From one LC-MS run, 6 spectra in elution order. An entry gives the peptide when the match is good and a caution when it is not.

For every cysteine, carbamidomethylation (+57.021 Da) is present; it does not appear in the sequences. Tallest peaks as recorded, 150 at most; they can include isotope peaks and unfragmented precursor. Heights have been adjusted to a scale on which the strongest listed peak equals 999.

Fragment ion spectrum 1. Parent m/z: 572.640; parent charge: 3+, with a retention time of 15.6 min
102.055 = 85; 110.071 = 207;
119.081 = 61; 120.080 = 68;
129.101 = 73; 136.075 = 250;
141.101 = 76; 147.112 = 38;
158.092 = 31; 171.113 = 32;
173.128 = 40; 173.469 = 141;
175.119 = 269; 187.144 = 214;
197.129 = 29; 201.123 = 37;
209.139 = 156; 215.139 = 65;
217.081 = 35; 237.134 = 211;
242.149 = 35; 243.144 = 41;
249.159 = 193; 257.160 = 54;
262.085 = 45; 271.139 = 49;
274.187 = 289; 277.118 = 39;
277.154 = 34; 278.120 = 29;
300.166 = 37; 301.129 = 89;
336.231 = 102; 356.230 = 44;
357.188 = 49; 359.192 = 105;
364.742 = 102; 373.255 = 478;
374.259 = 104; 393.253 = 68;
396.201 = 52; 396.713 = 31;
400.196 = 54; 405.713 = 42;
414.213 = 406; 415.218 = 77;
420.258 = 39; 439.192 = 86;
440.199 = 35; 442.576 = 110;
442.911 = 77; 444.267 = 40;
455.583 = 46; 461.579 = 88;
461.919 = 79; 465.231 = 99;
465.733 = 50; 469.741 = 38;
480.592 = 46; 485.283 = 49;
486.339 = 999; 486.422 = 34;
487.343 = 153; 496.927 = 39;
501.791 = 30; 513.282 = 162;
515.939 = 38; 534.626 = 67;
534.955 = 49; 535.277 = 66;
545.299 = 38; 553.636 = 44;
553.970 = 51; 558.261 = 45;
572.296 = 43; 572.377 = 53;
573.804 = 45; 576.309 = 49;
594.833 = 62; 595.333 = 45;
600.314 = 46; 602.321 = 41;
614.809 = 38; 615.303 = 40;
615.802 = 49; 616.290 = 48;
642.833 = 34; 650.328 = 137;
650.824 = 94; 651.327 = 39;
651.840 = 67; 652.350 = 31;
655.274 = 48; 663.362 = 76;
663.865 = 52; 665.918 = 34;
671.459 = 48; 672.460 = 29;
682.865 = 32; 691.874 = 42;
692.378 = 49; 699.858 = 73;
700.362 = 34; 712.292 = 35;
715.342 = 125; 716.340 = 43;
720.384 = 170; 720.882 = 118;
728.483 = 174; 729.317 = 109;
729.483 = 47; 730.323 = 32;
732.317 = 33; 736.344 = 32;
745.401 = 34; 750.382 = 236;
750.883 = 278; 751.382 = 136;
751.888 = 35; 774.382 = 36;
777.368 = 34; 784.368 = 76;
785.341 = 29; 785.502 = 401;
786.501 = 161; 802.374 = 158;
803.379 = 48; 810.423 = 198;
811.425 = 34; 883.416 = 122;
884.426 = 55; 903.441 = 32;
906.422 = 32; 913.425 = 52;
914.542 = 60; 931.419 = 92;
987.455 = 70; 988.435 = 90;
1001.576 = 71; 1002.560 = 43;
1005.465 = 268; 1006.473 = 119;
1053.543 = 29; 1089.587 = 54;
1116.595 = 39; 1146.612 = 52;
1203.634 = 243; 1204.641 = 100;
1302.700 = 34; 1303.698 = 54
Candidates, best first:
  LYHVSDSEGK[GG]LVVR (prob. 99%)
Cleavages seen: 12 of 13; Species: Mus musculus; Order taken from the database: L1-Y2
Ions assigned: 102.055 Imm-E, 110.071 Imm-H, 136.075 Imm-Y, 158.092 y1-NH3, 175.119 y1, 209.139 int(HV-CO), 217.081 int(SE), 237.134 int(HV), 249.159 a2, 257.160 y2-NH3, 274.187 y2, 277.154 b2, 300.166 int(GK[GG]), 301.129 int(YH), 356.230 y3-NH3, 364.742 y5^2+, 373.255 y3, 374.259 y3 isotope, 393.253 y6^2+, 396.201 b3-H2O, 400.196 int(YHV), 414.213 b3, 415.218 b3 isotope, 439.192 int(HVSD), 440.199 int(HVSD) isotope, 480.592 y12^3+, 486.339 y4, 487.343 y4 isotope, 513.282 b4, 600.314 b5, 602.321 y10^2+, 715.342 b6, 716.340 b6 isotope, 720.384 y12^2+, 720.882 y12^2+ isotope, 728.483 y5, 729.483 y5 isotope, 774.382 a7, 784.368 b7-H2O, 785.502 y6, 786.501 y6 isotope, 802.374 b7, 803.379 b7 isotope, 914.542 y7, 931.419 b8, 988.435 b9, 1001.576 y8, 1116.595 y9, 1203.634 y10, 1204.641 y10 isotope, 1302.700 y11, 1303.698 y11 isotope

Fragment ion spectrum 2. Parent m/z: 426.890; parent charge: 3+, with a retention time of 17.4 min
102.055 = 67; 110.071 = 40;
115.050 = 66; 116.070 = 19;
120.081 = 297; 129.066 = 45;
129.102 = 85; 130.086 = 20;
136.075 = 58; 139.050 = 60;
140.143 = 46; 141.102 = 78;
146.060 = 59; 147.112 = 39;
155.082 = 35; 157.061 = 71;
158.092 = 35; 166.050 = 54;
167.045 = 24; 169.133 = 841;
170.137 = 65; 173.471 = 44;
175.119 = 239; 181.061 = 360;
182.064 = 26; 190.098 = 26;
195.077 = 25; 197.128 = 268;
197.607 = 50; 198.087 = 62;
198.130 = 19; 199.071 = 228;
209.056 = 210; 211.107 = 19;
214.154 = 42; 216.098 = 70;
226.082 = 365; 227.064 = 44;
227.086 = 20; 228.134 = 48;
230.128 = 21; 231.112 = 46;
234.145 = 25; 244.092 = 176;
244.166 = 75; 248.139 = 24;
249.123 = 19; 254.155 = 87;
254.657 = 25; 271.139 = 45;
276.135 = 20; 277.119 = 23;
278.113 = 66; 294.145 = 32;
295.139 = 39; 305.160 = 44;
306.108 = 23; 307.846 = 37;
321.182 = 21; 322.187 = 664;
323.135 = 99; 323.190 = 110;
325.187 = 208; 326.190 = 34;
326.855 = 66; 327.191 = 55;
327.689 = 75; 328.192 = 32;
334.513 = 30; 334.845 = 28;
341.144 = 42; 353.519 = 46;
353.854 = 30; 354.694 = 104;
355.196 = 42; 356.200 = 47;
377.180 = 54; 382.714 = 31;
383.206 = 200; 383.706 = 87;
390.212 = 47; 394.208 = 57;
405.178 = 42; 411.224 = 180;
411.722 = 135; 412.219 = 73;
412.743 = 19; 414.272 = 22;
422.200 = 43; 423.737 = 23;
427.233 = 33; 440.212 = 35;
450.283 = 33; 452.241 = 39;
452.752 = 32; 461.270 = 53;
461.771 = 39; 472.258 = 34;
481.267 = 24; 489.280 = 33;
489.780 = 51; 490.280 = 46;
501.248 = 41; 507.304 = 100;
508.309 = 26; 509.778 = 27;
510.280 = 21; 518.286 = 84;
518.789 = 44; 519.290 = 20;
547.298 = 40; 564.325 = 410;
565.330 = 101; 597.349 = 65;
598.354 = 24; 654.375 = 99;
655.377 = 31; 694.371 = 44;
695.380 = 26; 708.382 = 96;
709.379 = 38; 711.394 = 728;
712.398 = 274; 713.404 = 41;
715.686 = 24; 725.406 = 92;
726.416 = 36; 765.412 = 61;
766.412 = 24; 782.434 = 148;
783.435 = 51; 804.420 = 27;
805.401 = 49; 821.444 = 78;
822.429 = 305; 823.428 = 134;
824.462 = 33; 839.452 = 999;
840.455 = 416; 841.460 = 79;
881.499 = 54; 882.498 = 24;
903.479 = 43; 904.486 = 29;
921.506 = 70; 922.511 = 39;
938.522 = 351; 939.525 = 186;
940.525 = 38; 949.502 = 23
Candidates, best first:
  ENPVQFK[GG]FR (prob. 99%)
Cleavages seen: 7 of 8; Species: Mus musculus; Order taken from the database: E1-N2
Ions assigned: 102.055 a1, 120.081 Imm-F, 158.092 y1-NH3, 169.133 int(PV-CO), 170.137 int(PV-CO) isotope, 175.119 y1, 197.128 int(PV), 198.130 int(PV) isotope, 216.098 a2, 226.082 b2-H2O, 227.064 b2-NH3, 227.086 b2-H2O isotope, 228.134 int(VQ), 244.092 b2, 248.139 int(QF-CO), 276.135 int(QF), 305.160 y2-NH3, 322.187 y2, 323.135 b3-H2O, 323.190 y2 isotope, 325.187 int(PVQ), 326.190 int(PVQ) isotope, 341.144 b3, 356.200 y4^2+, 390.212 int(FK[GG]), 412.219 a4, 422.200 b4-H2O, 440.212 b4, 472.258 int(PVQF), 509.778 y7-NH3^2+, 510.280 y7-NH3^2+ isotope, 518.286 y7^2+, 518.789 y7^2+ isotope, 519.290 y7^2+ 2nd isotope, 547.298 y3-NH3, 564.325 y3, 565.330 y3 isotope, 694.371 y4-NH3, 695.380 y4-NH3 isotope, 711.394 y4, 712.398 y4 isotope, 713.404 y4 2nd isotope, 822.429 y5-NH3, 823.428 y5-NH3 isotope, 839.452 y5, 840.455 y5 isotope, 841.460 y5 2nd isotope, 938.522 y6, 939.525 y6 isotope, 940.525 y6 2nd isotope

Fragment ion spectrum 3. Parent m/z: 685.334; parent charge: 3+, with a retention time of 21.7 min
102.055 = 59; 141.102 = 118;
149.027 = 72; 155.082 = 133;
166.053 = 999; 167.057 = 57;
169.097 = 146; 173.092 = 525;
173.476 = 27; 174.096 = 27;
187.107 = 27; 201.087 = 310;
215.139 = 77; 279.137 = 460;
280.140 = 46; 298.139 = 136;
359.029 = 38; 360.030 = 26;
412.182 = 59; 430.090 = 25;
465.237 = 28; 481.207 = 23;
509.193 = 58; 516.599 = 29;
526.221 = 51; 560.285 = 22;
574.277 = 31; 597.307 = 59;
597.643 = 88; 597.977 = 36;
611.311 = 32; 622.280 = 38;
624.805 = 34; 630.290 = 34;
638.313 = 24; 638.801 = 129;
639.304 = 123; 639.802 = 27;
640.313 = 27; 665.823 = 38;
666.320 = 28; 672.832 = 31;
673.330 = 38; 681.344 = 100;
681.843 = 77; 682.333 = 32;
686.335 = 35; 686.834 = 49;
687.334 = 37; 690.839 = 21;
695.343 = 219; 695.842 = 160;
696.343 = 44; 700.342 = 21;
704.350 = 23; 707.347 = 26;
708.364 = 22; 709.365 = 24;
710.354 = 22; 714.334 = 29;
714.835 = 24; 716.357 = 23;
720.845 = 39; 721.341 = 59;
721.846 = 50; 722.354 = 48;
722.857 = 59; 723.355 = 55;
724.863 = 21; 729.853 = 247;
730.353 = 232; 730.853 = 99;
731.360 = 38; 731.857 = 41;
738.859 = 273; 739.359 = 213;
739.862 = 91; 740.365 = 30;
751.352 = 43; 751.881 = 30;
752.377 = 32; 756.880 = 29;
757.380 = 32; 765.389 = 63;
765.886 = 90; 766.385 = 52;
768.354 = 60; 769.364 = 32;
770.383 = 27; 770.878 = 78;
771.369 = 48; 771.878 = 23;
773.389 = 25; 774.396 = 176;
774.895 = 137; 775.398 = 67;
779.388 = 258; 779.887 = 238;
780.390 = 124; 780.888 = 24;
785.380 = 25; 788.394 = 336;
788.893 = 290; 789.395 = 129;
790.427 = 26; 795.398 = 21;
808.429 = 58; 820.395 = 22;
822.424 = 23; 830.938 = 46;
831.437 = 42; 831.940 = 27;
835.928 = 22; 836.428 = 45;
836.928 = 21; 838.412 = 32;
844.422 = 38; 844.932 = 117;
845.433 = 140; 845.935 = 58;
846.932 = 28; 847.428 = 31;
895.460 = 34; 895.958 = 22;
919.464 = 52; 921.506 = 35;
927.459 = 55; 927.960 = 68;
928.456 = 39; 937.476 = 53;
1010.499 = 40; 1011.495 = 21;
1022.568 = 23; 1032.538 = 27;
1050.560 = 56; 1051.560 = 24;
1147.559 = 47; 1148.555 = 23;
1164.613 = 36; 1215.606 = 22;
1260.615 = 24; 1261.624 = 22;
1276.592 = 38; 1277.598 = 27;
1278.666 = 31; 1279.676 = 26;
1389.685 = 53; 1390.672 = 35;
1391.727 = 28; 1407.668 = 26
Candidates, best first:
  AEPAENNLEK[GG]HELSVIM[Oxidation] (prob. 90%)
Cleavages seen: 7 of 16; Species: Mus musculus; Order taken from the database: A1-E2, A4-L8, E9-K10, H11-L13, S14-V15
Ions assigned: 102.055 Imm-E, 166.053 y1, 167.057 y1 isotope, 173.092 a2, 174.096 a2 isotope, 201.087 b2, 215.139 y2-CH4SO, 279.137 y2, 280.140 y2 isotope, 298.139 b3, 412.182 int(PAEN), 465.237 y4, 526.221 int(PAENN), 770.383 y12-NH3^2+, 844.422 y7, 895.460 y15-CH4SO^2+, 895.958 y15-CH4SO^2+ isotope, 927.459 y15^2+, 927.960 y15^2+ isotope, 928.456 y15^2+ 2nd isotope, 1022.568 y8-CH4SO, 1215.606 y9

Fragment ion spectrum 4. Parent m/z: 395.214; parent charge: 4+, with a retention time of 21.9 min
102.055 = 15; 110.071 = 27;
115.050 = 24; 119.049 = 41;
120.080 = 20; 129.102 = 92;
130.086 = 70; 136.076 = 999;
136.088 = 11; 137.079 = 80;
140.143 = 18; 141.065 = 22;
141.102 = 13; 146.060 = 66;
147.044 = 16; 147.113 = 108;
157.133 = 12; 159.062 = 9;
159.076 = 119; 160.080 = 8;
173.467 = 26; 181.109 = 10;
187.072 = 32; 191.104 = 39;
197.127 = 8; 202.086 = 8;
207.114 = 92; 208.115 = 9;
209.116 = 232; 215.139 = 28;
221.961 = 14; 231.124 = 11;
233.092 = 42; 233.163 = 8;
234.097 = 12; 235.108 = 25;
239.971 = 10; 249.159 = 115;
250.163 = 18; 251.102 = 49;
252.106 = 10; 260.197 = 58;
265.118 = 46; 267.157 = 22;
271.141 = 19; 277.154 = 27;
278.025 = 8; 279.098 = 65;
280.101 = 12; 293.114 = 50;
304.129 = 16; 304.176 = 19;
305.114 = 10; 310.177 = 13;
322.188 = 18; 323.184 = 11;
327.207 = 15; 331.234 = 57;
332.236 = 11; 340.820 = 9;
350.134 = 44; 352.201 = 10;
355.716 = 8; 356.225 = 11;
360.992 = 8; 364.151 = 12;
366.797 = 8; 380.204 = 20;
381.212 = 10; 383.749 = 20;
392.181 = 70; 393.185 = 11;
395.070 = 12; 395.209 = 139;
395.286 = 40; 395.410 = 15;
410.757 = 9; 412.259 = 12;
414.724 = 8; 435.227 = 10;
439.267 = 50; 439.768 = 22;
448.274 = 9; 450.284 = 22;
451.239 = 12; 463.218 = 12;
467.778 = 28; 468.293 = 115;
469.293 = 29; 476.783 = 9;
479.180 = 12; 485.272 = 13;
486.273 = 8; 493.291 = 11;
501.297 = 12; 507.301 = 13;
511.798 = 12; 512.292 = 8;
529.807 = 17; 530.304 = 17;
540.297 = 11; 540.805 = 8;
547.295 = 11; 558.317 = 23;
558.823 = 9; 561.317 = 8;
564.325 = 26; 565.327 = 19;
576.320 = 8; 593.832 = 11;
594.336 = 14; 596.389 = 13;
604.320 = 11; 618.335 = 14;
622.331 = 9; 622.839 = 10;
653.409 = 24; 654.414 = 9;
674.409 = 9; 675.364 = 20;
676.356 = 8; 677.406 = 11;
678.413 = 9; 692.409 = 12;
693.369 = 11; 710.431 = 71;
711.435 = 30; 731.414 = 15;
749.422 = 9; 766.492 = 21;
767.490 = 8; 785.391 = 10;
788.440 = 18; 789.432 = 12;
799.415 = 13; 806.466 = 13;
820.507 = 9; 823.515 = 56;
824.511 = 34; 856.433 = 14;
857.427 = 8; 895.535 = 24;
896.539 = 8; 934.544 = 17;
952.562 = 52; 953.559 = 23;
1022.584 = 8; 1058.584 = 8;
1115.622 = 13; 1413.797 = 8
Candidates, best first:
  LYDAYELK[GG]HALK (prob. 99%)
Cleavages seen: 10 of 11; Species: Mus musculus; Order taken from the database: L1-Y2
Ions assigned: 102.055 Imm-E, 110.071 Imm-H, 129.102 y1-H2O, 130.086 y1-NH3, 136.076 Imm-Y, 137.079 Imm-Y isotope, 147.113 y1, 159.076 int(DA-CO), 160.080 int(DA-CO) isotope, 187.072 int(DA), 207.114 int(AY-CO), 235.108 int(AY), 249.159 a2, 250.163 a2 isotope, 251.102 int(YD-CO), 252.106 int(YD-CO) isotope, 260.197 y2, 265.118 int(YE-CO), 277.154 b2, 279.098 int(YD), 280.101 int(YD) isotope, 293.114 int(YE), 322.188 int(HAL), 331.234 y3, 332.236 y3 isotope, 350.134 int(YDA), 355.716 y5^2+, 364.151 int(AYE), 380.204 int(K[GG]H), 392.181 b3, 393.185 b3 isotope, 412.259 y6^2+, 435.227 a4, 450.284 y4-H2O, 451.239 int(K[GG]HA), 463.218 b4, 467.778 y7-H2O^2+, 468.293 y4, 469.293 y4 isotope, 476.783 y7^2+, 479.180 int(DAYE), 485.272 int(ELK[GG]), 486.273 int(ELK[GG]) isotope, 493.291 int(LK[GG]H), 558.317 y8^2+, 558.823 y8^2+ isotope, 564.325 int(LK[GG]HA), 565.327 int(LK[GG]HA) isotope, 593.832 y9^2+, 594.336 y9^2+ isotope, 622.331 int(ELK[GG]H), 710.431 y5, 711.435 y5 isotope, 823.515 y6, 824.511 y6 isotope, 934.544 y7-H2O, 952.562 y7, 953.559 y7 isotope, 1115.622 y8

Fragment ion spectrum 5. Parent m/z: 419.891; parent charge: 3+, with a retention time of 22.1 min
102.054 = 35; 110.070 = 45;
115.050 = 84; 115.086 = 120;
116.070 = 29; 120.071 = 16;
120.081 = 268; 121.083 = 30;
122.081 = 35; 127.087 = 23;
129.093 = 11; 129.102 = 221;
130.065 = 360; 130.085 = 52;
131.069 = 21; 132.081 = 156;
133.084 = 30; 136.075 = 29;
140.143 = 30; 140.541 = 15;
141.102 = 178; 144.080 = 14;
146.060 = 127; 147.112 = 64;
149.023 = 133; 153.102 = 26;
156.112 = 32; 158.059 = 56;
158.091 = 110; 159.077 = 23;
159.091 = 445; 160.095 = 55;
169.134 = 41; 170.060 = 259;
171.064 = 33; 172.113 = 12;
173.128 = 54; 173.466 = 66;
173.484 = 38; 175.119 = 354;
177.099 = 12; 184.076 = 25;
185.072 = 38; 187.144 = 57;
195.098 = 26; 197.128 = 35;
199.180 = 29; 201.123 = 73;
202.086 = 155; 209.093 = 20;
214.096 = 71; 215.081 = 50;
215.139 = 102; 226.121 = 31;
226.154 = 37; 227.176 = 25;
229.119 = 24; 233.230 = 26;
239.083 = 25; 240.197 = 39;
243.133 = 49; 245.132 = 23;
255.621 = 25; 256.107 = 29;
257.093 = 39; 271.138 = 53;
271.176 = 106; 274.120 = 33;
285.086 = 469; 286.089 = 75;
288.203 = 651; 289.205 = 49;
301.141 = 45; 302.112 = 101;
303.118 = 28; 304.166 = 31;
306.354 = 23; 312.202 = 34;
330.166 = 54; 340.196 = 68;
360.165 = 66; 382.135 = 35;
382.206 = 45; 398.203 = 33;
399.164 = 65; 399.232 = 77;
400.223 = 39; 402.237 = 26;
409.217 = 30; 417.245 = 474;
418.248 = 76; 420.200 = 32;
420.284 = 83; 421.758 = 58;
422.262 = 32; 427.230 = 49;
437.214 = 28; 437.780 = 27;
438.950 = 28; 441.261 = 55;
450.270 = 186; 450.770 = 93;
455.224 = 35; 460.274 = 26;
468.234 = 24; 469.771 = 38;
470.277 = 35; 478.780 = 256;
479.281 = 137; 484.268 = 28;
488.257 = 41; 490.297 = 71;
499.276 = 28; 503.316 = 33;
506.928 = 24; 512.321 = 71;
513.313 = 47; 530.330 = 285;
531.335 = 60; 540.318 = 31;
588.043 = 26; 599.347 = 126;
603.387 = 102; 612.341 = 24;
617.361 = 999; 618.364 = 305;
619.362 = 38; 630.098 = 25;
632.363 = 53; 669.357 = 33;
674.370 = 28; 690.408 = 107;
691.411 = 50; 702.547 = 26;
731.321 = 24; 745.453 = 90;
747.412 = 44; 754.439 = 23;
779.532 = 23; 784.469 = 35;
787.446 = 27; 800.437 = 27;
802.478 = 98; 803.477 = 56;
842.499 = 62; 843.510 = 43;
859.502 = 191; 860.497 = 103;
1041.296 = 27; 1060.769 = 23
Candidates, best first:
  WDPK[GG]SLEIR (prob. 99%)
Cleavages seen: 7 of 8; Order taken from the database: W1-D2
Ions assigned: 102.054 Imm-E, 158.091 y1-NH3, 159.091 Imm-W, 160.095 Imm-W isotope, 173.128 int(SL-CO), 175.119 y1, 201.123 int(SL), 215.139 int(LE-CO), 243.133 int(LE), 271.176 y2-NH3, 274.120 a2, 288.203 y2, 289.205 y2 isotope, 302.112 b2, 303.118 b2 isotope, 312.202 int(PK[GG]-CO), 330.166 int(SLE), 340.196 int(PK[GG]), 399.164 b3, 399.232 y3-H2O, 400.223 y3-NH3, 409.217 int(PK[GG]S-H2O), 417.245 y3, 418.248 y3 isotope, 427.230 int(PK[GG]S), 455.224 int(DPK[GG]), 469.771 y7-H2O^2+, 470.277 y7-H2O^2+ isotope, 478.780 y7^2+, 479.281 y7^2+ isotope, 512.321 y4-H2O, 530.330 y4, 531.335 y4 isotope, 540.318 int(PK[GG]SL), 599.347 y5-H2O, 617.361 y5, 618.364 y5 isotope, 619.362 y5 2nd isotope, 669.357 int(PK[GG]SLE), 859.502 y6

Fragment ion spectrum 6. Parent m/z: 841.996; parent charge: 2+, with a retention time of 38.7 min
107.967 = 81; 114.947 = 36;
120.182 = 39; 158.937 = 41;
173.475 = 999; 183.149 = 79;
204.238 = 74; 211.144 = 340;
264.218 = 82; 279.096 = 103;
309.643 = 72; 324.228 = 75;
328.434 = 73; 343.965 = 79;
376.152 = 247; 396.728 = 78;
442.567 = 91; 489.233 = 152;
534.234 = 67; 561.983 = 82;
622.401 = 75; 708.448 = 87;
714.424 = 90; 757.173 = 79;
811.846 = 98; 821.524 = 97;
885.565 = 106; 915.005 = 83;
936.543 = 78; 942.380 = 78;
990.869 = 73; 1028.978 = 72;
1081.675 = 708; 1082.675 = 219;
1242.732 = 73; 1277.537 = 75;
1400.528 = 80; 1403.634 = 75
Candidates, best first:
  DYPLIPVGK[GG]LVLNK (prob. 60%)
  DYPLIPVGKLVLNK[GG] (prob. 25%)
The peaks do not settle the modification site.
Species: Mus musculus
Ions assigned for the first candidate: 279.096 b2, 324.228 int(PLI), 376.152 b3, 489.233 b4, 885.565 y7, 1081.675 y9, 1082.675 y9 isotope

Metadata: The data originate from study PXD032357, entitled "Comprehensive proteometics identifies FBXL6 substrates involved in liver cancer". This one is from Mus musculus. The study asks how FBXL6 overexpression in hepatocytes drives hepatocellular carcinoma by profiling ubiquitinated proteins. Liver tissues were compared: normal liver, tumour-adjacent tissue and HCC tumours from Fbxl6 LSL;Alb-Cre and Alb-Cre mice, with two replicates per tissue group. Conditions of this sample: material: liver tissue; health: hepatocellular carcinoma. Digestion of the proteins employed trypsin. How were the spectra acquired? On Orbitrap Fusion, using HCD.